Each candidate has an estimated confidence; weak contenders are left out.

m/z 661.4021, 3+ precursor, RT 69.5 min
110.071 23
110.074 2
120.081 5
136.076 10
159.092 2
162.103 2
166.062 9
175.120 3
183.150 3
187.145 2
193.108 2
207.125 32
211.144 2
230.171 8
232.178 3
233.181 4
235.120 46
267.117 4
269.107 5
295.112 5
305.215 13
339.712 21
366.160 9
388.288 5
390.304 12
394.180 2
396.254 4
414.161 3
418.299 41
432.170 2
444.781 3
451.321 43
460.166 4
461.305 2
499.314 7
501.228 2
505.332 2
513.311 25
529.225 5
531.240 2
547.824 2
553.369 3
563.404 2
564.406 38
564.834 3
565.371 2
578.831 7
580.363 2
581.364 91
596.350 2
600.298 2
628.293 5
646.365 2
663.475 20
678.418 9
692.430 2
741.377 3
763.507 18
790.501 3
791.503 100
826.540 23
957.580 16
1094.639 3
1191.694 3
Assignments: b4 at 791.50, b2 at 581.36, int(PH) at 235.12, y1 at 451.32, b1 at 418.30, y2 at 564.41, int(PH-CO) at 207.13, b6^2 at 513.31, y4 at 826.54, imm(H) at 110.07, y3 at 663.48, a4 at 763.51, y5 at 957.58, tag ion at 305.22, a1 at 390.30, imm(Y) at 136.08, b3 at 678.42, int(PHM) at 366.16, b7^2 at 578.83, int(PHMYV) at 628.29, int(PHMY) at 529.23, int(MY) at 295.11, int(HM) at 269.11, int(MY-CO) at 267.12, y7 at 1191.69, a2 at 553.37, y6 at 1094.64, int(PL-CO) at 183.15, int(PHMYVI) at 741.38, int(MYV) at 394.18, int(PL) at 211.14, int(HMYV) at 531.24, y6^2 at 547.82, int(HMY) at 432.17, y7^2 at 596.35
Top hit: (+304.21)-IYPLPHMYVIK(+304.21) (99%)
Chemical formula: C84[13C]14H154N16[15N]4O20S | Monoisotopic mass: 1981.1720 Da | Mass error: +6.3 ppm | Species: Mus musculus | Observed mass: 1981.184 Da | Stretches of unproven order: none

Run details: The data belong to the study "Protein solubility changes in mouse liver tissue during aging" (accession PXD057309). The sample was taken from Mus musculus. Digestion: trypsin. Instrument: Orbitrap Exploris 480 (fragmentation by HCD).